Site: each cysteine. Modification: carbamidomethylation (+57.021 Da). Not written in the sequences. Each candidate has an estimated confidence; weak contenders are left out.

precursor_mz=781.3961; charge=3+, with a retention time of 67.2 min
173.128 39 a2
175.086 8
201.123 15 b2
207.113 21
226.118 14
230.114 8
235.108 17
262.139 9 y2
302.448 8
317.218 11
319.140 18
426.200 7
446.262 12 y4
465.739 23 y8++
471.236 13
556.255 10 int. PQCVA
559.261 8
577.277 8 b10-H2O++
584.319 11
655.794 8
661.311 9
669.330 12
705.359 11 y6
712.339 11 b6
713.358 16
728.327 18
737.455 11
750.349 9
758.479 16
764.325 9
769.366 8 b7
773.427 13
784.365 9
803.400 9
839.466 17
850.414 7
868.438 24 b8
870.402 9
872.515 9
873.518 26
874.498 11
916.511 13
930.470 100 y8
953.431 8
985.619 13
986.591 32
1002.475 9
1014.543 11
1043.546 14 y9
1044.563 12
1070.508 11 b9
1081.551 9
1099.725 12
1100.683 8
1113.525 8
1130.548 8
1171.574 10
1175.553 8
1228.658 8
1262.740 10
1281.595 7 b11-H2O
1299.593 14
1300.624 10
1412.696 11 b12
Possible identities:
#1 SITCIHGVW[+15.9949]TQLPQCVAIDK (prob. 0.90)
Chemical formula: C102H164N28O31S2
Monoisotopic mass: 2341.1559 Da
Matched intensity: 36%
Bonds covered: 10 of 19
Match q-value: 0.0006
Protein match: Complement factor H (CFH, P08603)
Neutral mass: 2341.166 Da
Order not shown by the fragments: S1-I2, T3-H6, T10-Q11, P13-Q14, C15-V16, A17-I18, D19-K20

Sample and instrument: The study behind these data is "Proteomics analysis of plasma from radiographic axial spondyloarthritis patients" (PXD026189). The sample derives from Homo sapiens. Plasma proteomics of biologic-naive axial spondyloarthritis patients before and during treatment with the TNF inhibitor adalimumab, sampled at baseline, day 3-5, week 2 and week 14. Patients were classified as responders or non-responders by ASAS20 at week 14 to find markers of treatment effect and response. Recorded for this sample: material: depleted plasma; time: baseline; treatment: none (pre-treatment); clinical group: axial spondyloarthritis, responder. The digestion used trypsin. The instrument in this experiment was Q Exactive HF.